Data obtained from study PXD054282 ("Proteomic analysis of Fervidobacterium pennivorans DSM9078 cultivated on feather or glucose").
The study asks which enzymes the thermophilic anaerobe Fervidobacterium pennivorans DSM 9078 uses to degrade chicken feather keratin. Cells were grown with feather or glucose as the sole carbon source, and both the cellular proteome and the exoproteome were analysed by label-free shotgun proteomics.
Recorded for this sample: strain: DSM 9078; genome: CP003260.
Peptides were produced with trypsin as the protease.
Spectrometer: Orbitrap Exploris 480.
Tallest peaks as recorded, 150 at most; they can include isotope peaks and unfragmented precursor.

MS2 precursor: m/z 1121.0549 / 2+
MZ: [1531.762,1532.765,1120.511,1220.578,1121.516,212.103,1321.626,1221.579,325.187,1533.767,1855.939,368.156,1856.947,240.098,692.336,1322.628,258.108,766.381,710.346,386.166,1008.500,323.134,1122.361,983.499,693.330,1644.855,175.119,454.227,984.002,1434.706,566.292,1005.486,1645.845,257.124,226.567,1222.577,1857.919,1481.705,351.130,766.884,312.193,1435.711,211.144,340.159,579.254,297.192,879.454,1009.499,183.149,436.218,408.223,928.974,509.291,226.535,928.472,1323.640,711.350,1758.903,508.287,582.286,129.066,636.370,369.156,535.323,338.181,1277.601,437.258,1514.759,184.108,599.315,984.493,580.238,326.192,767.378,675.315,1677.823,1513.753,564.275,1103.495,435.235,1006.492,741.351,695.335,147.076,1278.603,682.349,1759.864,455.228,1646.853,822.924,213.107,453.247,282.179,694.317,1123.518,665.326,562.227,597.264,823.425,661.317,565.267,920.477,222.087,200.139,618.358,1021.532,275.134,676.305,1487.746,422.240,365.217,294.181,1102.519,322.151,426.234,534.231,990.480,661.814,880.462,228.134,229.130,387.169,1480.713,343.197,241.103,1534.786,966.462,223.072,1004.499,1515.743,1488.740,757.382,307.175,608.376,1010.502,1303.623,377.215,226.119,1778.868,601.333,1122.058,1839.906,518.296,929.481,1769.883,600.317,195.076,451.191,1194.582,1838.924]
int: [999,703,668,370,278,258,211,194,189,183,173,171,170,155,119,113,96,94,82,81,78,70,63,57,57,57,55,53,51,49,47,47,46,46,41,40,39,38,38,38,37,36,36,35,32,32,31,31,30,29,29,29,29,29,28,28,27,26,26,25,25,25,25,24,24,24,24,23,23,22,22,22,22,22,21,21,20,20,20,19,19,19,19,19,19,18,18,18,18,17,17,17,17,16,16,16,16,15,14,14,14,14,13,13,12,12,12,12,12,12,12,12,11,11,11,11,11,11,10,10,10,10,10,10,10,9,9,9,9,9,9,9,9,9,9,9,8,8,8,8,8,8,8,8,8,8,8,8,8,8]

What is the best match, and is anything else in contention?
#1 EQQPNLPITPDEIAEEVYR, probability 99%

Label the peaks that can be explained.
y1	175.119
internal LP-CO	183.149
internal PN-CO	184.108
internal NL-CO	200.139
internal LP	211.144
internal PN	212.103
internal PN M+1	213.107
internal QP	226.119
internal NL	228.134
internal QQ-CO	229.130
b2-H2O	240.098
b2-H2O M+1	241.103
internal QQ	257.124
b2	258.108
internal PIT-H2O	294.181
internal PIT	312.193
internal PNL	325.187
internal PNL M+1	326.192
y2	338.181
internal QPN	340.159
b3-H2O	368.156
b3-H2O M+1	369.156
b3	386.166
b3 M+1	387.169
internal PNLP	422.240
internal QPNL	453.247
internal PNLPI	535.323
y4	566.292
b5-H2O	579.254
b5-NH3	580.238
b5	597.264
internal PNLPIT	636.370
y11++	661.317
y11++ M+1	661.814
a6	682.349
b6-H2O	692.336
y5	695.335
b6	710.346
b6 M+1	711.350
y13-H2O++	757.382
y6	766.381
y6 M+1	767.378
y14++	822.924
y14++ M+1	823.425
y7	879.454
y7 M+1	880.462
b8	920.477
y16++	928.472
y16++ M+1	928.974
y16++ M+2	929.481
y17-H2O++	983.499
y17-H2O++ M+1	984.002
y8-H2O	990.480
b9-NH3	1004.499
y8	1008.500
y8 M+1	1009.499
y8 M+2	1010.502
b9	1021.532
y9	1123.518
y10	1220.578
y10 M+1	1221.579
y10 M+2	1222.577
y11-H2O	1303.623
y11	1321.626
y11 M+1	1322.628
y11 M+2	1323.640
y12	1434.706
y12 M+1	1435.711
y13-H2O	1513.753
y13-H2O M+1	1514.759
y13	1531.762
y13 M+1	1532.765
y13 M+2	1533.767
y14	1644.855
y14 M+1	1645.845
y14 M+2	1646.853
y15	1758.903
y16-NH3	1838.924
y16	1855.939
y16 M+1	1856.947

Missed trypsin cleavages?
Missed cleavages: none.

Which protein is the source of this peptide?
3-keto-5-aminohexanoate cleavage protein (Ferpe_0539, H9UAY4), residues 18 to 36.

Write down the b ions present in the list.
b2, b3, b5, b6, b8 and b9.